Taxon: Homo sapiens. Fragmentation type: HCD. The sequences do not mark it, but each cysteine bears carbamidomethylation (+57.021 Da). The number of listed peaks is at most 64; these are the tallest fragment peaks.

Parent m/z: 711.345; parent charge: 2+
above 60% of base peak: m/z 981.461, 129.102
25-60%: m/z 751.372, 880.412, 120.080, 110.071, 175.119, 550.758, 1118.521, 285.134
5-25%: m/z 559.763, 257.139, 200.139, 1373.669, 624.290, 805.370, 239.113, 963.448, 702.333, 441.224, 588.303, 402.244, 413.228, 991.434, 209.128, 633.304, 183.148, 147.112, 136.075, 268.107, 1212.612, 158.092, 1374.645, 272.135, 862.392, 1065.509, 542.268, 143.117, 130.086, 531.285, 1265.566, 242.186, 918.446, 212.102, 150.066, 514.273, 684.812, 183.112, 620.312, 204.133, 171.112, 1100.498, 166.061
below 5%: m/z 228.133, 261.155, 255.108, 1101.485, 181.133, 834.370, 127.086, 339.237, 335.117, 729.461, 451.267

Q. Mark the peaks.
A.
- 175.119: y1
- 402.244: y3
- 531.285: y4
- 588.303: y5
- 751.372: y6
- 880.412: y7
- 981.461: y8
- 1118.521: y9
- 559.763: y9²⁺
- 1265.566: y10
- 633.304: y10²⁺
- 441.224: b4
- 542.268: b5
- 834.370: b7
- 624.290: b11²⁺
- 158.092: y1-NH3
- 272.135: y2-NH3
- 862.392: y7-H2O
- 963.448: y8-H2O
- 1100.498: y9-H2O
- 1101.485: y9-NH3
- 550.758: y9-H2O²⁺
- 129.102: a2
- 413.228: a4
- 514.273: a5
- 702.333: p-H2O²⁺
- 200.139: internal-LN-CO
- 228.133: internal-LN
- 239.113: internal-HT
- 257.139: internal-FH-CO
- 285.134: internal-FH
- 110.071: Imm-H
- 120.080: Imm-F
- 136.075: Imm-Y

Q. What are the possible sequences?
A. {"GVFHTEYGELNR": "99%"}

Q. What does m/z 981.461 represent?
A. The peak at m/z 981.461 is the ion y8, which here means the last 8 residues (TEYGELNR), charge 1+.

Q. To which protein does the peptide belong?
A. Protein NipSnap homolog 3B (NIPSNAP3B, Q9BS92), residues 182 to 193.

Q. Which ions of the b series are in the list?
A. b4, b5, b7 and b11.

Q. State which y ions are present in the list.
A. y1, y3, y4, y5, y6, y7, y8, y9 and y10.